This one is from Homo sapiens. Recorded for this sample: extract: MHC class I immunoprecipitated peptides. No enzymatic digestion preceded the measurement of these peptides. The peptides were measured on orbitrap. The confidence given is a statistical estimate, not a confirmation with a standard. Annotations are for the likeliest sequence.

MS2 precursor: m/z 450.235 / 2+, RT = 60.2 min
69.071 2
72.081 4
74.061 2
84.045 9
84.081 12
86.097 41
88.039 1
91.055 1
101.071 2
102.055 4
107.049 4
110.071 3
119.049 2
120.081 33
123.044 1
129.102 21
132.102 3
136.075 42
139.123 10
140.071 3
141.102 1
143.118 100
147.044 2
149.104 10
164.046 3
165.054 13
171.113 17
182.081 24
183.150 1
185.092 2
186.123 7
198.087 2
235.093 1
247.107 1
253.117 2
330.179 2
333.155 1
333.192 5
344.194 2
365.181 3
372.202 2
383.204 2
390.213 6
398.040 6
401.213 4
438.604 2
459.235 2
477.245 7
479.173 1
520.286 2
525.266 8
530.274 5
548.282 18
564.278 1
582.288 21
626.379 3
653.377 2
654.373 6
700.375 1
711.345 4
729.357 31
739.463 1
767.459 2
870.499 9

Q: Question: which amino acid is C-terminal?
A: It is tyrosine (Y).

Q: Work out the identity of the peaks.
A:
* 182.081 = y(1)
* 253.117 = y(2)
* 525.266 = y(5)
* 582.288 = y(6)
* 729.357 = y(7)
* 365.181 = y(7)++
* 171.113 = b(2)
* 564.278 = y(6)-H2O
* 711.345 = y(7)-H2O
* 700.375 = b(8)-H2O
* 143.118 = a(2)
* 186.123 = GK internal
* 330.179 = GKGS internal
* 333.192 = FGK internal
* 344.194 = KGSA internal
* 390.213 = FGKG internal
* 84.081 = imm(K-NH3)
* 86.097 = imm(L/I)
* 120.081 = imm(F)
* 136.075 = imm(Y)

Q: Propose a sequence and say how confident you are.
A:
#1 GIFGKGSAY (99%)